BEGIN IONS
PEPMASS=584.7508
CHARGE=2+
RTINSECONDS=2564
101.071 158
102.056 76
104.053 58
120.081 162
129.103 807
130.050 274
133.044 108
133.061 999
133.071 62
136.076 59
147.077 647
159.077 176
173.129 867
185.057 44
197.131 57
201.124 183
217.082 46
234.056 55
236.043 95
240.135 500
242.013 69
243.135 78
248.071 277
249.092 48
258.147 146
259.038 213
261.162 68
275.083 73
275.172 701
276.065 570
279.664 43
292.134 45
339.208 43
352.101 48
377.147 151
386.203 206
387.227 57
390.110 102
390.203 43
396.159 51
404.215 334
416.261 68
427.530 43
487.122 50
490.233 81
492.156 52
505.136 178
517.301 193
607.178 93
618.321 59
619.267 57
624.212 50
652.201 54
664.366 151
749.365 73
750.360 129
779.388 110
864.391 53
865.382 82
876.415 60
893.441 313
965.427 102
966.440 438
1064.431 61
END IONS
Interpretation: DC[Carbamidomethyl]NDFLEKQ 0.99
PTMs: carbamidomethylation on C2
Error: +0.3 ppm
Matched intensity: 48%
Cleavages seen: 7 of 8
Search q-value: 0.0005
Precursor neutral mass: 1167.487 Da
Order not shown by the fragments: D1-C2
Fragment matches: y1 at 147.077, y2 at 275.172, y3 at 404.215, y4 at 517.301, y5 at 664.366, y6 at 779.388, y6^2+ at 390.203, y7 at 893.441, b2 at 276.065, b3 at 390.110, b4 at 505.136, b5 at 652.201, y1-NH3 at 130.050, y2-NH3 at 258.147, y3-H2O at 386.203, y7-NH3 at 876.415, b4-H2O at 487.122, a2 at 248.071, a5 at 624.212, int. LE at 243.135, int. FL at 261.162, int. C[Carbamidomethyl]N at 275.083, int. NDF at 377.147, int. NDFL at 490.233, imm(Q) at 101.071, imm(E) at 102.056, imm(F) at 120.081, imm(C(cam)) at 133.044

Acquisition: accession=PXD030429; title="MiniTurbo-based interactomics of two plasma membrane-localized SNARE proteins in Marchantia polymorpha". Species: Marchantia polymorpha. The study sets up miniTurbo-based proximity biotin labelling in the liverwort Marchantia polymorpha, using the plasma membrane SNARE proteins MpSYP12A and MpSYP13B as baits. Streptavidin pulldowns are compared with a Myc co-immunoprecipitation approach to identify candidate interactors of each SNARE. Proteins were digested with trypsin. Note that the data were acquired on Q Exactive with HCD fragmentation.